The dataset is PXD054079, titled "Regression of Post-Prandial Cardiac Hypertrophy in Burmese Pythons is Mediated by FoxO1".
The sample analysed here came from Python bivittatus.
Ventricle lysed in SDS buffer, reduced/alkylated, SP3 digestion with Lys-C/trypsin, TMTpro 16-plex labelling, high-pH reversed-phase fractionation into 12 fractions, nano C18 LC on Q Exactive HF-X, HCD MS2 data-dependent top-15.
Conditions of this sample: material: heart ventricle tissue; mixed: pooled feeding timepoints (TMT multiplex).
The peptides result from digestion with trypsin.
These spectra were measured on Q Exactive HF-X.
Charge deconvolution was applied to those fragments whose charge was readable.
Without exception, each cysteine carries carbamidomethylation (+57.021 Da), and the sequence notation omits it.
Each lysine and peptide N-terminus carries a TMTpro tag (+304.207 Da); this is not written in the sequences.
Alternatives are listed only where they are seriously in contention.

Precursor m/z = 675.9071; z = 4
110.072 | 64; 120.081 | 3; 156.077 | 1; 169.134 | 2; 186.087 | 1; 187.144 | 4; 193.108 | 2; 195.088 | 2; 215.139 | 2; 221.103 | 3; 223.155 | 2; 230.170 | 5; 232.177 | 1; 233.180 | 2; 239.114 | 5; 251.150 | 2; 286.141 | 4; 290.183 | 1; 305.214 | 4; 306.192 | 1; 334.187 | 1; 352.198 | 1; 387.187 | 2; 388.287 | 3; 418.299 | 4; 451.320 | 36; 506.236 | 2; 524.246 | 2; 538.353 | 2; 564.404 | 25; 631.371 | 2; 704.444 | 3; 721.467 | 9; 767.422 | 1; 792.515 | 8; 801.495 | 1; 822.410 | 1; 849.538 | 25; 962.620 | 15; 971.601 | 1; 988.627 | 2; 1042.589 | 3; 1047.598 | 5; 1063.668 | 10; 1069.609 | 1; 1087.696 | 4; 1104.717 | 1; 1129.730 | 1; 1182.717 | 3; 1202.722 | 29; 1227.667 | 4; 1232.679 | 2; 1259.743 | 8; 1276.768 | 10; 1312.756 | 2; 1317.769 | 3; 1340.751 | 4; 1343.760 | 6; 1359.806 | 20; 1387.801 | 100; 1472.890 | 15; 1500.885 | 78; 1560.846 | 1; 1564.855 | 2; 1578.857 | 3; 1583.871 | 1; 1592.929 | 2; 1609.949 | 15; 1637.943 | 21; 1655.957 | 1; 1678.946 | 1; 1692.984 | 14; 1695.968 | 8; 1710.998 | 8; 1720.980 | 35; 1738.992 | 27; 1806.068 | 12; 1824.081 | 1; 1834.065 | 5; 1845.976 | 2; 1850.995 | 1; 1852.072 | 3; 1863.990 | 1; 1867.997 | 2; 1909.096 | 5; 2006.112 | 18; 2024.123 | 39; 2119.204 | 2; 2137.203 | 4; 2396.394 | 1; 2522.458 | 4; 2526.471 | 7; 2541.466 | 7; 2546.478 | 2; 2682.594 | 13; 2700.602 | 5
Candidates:
#1 LFRPVAVDGQLHTLGDLLK (prob. 99%)
Modified residues: only the fixed ones; Monoisotopic mass: 2699.5984 Da; Matched intensity: 82%; Bond coverage: 15 of 18; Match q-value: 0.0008; Species: Python bivittatus; Order taken from the database: F2-R3, P4-A6
Interpreted peaks:
110.072 immonium H
120.081 immonium F
186.087 int. GQ
187.144 int. TL-CO
215.139 int. TL
221.103 int. HT-H2O
223.155 int. LH-CO
239.114 int. HT
251.150 int. LH
286.141 int. AVD
305.214 intact tag
334.187 int. LHT-H2O
352.198 int. LHT
387.187 int. TLGD
418.299 b1
451.320 y1
564.404 y2
704.444 b3-NH3
721.467 b3
792.515 y4
801.495 b4-NH3
849.538 y5
962.620 y6
971.601 b6-NH3
988.627 b6
1063.668 y7
1087.696 b7
1182.717 y8-H2O
1202.722 b8
1259.743 b9
1359.806 a10
1387.801 b10
1472.890 a11
1500.885 b11
1609.949 a12
1637.943 b12
1695.968 y13-NH3
1710.998 a13
1720.980 b13-H2O
1738.992 b13
1824.081 a14
1834.065 b14-H2O
1852.072 b14
1909.096 b15
2006.112 b16-H2O
2024.123 b16
2119.204 b17-H2O
2137.203 b17
2700.602 p